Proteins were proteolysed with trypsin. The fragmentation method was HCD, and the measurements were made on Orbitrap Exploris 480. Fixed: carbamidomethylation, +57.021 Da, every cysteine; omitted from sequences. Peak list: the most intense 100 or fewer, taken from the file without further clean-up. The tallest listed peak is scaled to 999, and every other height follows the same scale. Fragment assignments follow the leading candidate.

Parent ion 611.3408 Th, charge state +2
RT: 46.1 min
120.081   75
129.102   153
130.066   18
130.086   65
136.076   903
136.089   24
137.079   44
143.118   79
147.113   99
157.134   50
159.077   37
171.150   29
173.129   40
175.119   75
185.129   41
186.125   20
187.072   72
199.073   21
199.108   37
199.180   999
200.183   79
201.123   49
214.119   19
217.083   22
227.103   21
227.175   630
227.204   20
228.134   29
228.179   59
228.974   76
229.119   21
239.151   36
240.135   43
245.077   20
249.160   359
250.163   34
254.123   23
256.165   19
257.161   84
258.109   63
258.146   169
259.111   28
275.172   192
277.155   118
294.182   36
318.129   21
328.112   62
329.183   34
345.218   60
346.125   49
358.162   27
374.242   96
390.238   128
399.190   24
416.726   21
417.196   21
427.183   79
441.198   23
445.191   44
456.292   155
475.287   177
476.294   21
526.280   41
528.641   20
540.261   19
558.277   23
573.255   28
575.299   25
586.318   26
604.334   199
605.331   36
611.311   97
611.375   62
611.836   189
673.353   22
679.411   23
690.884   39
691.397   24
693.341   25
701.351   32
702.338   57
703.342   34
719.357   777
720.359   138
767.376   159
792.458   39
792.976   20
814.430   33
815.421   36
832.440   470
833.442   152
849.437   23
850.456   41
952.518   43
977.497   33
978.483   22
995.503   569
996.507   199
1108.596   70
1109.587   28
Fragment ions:
ion	m/z
y1-H2O	129.102
y1-NH3	130.086
Y immonium	136.076
Y immonium+i	137.079
y1	147.113
int(TV-CO)	173.129
a2	199.180
a2+i	200.183
int(TV)	201.123
int(N(deam)E-CO)	217.083
b2	227.175
int(VQ)	228.134
b2+i	228.179
int(LN(deam))	229.119
int(N(deam)E)	245.077
int(LY-CO)	249.160
int(LY-CO)+i	250.163
y2-H2O	257.161
y2-NH3	258.146
y2	275.172
int(LY)	277.155
int(N(deam)ET-H2O)	328.112
int(TVQ)	329.183
int(N(deam)ET)	346.125
int(LN(deam)E)	358.162
y3	374.242
b3	390.238
y7²⁺	416.726
int(N(deam)ETV)	445.191
y4	475.287
y4+i	476.294
y5-H2O	586.318
y5	604.334
y6-H2O	701.351
y6-NH3	702.338
y6-NH3+i	703.342
y6	719.357
y6+i	720.359
y7-H2O	814.430
y7-NH3	815.421
y7	832.440
y7+i	833.442
y8-H2O	977.497
y8-NH3	978.483
y8	995.503
y8+i	996.507
y9	1108.596
Best candidate: LLYLN(deam)ETVQK [confident]
PTMs: deamidation on N5 | Theoretical neutral mass: 1220.6653 Da | Mass error: +1.5 ppm | Bond coverage: 9 of 9 | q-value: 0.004 | Order taken from the database: none